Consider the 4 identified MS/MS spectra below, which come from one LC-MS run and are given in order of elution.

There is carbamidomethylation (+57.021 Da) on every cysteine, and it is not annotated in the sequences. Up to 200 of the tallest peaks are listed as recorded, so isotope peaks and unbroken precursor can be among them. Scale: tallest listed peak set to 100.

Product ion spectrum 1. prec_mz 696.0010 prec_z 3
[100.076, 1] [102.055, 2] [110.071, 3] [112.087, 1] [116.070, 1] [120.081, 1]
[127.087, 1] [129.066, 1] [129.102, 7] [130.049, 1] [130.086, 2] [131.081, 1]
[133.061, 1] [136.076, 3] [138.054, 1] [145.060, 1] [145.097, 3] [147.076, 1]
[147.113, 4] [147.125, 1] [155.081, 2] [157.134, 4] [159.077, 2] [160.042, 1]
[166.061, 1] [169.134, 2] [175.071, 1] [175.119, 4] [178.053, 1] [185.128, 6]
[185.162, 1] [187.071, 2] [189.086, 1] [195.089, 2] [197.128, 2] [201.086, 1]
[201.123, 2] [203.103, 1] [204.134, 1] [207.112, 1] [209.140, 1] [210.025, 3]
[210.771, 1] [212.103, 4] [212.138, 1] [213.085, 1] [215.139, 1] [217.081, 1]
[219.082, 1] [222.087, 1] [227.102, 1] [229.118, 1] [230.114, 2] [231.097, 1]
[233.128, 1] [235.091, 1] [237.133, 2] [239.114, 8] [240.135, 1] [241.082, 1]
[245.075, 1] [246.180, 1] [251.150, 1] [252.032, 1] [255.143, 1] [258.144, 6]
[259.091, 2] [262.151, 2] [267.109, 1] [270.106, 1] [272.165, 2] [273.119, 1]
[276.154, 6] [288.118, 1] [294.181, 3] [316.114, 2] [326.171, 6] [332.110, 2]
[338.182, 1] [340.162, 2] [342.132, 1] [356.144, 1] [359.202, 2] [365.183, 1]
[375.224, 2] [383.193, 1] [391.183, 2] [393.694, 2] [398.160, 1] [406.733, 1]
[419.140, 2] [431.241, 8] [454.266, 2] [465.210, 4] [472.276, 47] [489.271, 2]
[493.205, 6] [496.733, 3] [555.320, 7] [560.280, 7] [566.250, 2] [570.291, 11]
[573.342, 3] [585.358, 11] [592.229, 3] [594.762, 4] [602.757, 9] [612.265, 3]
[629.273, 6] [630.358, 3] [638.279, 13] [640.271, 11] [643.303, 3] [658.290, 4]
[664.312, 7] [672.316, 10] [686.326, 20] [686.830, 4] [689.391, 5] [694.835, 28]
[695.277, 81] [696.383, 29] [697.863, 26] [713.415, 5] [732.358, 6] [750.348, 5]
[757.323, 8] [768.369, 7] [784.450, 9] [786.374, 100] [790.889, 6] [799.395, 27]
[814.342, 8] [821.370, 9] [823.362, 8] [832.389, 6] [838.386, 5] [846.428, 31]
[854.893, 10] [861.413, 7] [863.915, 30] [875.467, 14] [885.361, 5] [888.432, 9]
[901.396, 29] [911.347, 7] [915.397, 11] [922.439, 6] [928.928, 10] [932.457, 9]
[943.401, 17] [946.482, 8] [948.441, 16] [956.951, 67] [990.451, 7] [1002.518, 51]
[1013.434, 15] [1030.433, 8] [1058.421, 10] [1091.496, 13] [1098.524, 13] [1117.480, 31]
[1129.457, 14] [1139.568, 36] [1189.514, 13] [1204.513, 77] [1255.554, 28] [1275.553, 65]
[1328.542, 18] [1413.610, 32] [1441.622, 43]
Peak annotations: 147.11 = y1 +K; 276.15 = y2 +E; 375.22 = y3 +V; 472.28 = y4 +P; 585.36 = y5 +L; 713.42 = y6 +Q; 784.45 = y7 +A; 799.40 = y16 2+; 863.92 = y17 2+ +E; 956.95 = y19 2+ +GE; 230.11 = b3 +ATG; 129.10 = y1-H2O; 130.09 = y1-NH3; 258.14 = y2-H2O; 454.27 = y4-H2O; 790.89 = y16-NH3 2+; 948.44 = y19-NH3 2+; 155.08 = b2-H2O; 212.10 = b3-H2O; 145.10 = a2; 102.06 = imm(E); 112.09 = imm(R-NH3)
Putative peptide: ATGEEGGRGENGGEAQLPVEK selected as M+1
Probability correct: 90%

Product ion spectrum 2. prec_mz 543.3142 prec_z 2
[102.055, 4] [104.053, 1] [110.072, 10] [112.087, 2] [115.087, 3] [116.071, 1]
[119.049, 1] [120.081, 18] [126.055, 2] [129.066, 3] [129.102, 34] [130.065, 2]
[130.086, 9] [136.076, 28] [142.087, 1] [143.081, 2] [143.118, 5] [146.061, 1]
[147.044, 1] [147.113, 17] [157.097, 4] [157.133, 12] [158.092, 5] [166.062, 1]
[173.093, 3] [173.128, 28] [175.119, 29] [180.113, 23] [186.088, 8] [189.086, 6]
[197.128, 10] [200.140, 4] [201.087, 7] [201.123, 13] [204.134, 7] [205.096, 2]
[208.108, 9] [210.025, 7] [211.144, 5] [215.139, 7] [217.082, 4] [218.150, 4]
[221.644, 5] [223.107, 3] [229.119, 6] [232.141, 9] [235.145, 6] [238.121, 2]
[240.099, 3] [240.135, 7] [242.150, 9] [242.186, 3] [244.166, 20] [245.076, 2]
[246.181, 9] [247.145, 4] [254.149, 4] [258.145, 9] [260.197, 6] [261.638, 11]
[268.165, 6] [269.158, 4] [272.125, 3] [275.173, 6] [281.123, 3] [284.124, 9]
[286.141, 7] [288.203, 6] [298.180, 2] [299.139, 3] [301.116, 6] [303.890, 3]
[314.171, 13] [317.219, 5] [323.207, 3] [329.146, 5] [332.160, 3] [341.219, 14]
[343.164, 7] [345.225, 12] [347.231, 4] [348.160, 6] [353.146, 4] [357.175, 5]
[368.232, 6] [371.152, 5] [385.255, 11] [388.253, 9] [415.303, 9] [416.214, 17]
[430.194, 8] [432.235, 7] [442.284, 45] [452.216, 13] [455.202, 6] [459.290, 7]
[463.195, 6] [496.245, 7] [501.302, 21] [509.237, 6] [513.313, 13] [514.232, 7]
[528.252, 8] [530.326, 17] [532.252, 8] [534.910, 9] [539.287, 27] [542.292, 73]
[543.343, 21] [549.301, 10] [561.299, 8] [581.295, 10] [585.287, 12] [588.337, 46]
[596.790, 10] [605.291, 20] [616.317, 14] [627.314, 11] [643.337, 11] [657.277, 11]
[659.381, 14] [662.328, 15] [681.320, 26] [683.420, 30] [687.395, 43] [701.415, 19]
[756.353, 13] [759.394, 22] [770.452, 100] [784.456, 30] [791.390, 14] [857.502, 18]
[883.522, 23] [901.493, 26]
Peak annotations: 175.12 = y1 +R; 288.20 = y2 +L; 385.26 = y3 +P; 513.31 = y4 +Q; 683.42 = y6 +GL; 770.45 = y7 +S; 201.09 = b2 +EA; 314.17 = b3 +L; 158.09 = y1-NH3; 368.23 = y3-NH3; 102.06 = a1; 173.09 = a2; 112.09 = imm(R-NH3)
Putative peptide: EALSGLQPLR selected as M+2
Probability correct: 99%

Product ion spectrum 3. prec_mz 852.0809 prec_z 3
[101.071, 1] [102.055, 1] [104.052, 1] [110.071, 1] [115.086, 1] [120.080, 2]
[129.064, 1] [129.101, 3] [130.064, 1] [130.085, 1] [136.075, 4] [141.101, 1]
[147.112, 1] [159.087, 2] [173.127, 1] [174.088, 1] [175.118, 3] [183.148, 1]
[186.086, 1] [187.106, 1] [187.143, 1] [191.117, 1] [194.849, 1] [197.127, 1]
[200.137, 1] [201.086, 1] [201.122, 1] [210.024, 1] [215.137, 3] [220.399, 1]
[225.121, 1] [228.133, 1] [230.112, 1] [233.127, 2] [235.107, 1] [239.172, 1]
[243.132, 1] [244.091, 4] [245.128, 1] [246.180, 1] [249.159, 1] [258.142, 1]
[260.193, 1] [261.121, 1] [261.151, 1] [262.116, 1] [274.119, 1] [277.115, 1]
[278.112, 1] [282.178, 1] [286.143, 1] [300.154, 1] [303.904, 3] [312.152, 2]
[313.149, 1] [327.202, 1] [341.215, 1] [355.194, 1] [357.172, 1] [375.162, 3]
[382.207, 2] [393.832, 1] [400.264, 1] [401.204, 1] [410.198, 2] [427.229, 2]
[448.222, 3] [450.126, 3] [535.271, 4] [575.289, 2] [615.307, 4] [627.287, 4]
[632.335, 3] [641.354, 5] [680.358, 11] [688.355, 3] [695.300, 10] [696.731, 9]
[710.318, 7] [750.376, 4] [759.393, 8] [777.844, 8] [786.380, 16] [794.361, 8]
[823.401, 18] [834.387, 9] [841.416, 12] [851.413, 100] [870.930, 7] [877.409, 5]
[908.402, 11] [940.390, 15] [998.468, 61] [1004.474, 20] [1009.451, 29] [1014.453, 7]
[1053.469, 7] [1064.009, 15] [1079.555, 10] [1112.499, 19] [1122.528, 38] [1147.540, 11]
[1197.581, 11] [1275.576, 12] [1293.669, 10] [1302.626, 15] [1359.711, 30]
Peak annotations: 147.11 = y1 +K; 246.18 = y2 +V; 535.27 = y5 +SSD; 695.30 = y6 +C; 794.36 = y7 +V; 908.40 = y8 +N; 1009.45 = y9 +T; 1122.53 = y10 +L; 627.29 = b6; 841.42 = b8 +TL; 1004.47 = b9 +Y; 823.40 = b16 2+; 129.10 = y1-H2O; 130.09 = y1-NH3; 710.32 = b7-H2O; 1197.58 = b12-CH4SO; 244.09 = int ADG; 357.17 = int ADGI; 450.13 = int CSSD; 104.05 = imm(M); 110.07 = imm(H); 136.08 = imm(Y)
Putative peptide: ASHM(+15.99)ALTLYAADGILTNVCSSDVK selected as M+1
Probability correct: 90%

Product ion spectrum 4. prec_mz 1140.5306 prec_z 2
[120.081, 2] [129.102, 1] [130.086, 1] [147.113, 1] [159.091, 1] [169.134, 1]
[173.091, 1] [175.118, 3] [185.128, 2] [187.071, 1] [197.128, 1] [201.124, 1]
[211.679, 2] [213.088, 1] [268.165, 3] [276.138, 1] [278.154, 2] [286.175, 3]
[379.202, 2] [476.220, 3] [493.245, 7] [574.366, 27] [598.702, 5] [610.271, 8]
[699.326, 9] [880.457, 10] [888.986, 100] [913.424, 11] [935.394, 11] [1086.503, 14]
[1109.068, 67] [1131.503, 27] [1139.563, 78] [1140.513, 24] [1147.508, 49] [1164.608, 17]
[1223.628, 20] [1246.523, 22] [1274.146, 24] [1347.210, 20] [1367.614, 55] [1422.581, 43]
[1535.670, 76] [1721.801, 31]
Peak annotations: 147.11 = y1 +K; 278.15 = y2 +M; 379.20 = y3 +T; 493.25 = y4 +N; 913.42 = y7 +SWF; 1422.58 = y12; 1535.67 = y13 +I; 1721.80 = y15 +SV; 185.13 = b2 +AL; 286.18 = b3 +T; 1367.61 = b14; 129.10 = y1-H2O; 130.09 = y1-NH3; 476.22 = y4-NH3; 268.17 = b3-H2O; 120.08 = imm(F); 159.09 = imm(W)
Putative peptide: ALTADSSVISEVGDSWFNTMK with a sodium ion in place of a proton (+21.982 Da) (unlocalised)
Probability correct: 90%

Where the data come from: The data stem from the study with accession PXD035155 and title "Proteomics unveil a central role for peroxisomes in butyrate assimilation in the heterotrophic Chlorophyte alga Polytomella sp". The specimen is from Polytomella sp. SAG 198.80. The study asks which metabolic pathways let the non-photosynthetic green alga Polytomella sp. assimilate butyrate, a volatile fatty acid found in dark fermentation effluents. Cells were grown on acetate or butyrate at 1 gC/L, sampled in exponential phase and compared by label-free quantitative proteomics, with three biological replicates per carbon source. The sample: strain: SAG 198.80; material: cells; medium: HAP medium with acetate (1 gC/L); time: exponential growth phase. Digest: trypsin. Mass spectrometer: Q Exactive HF.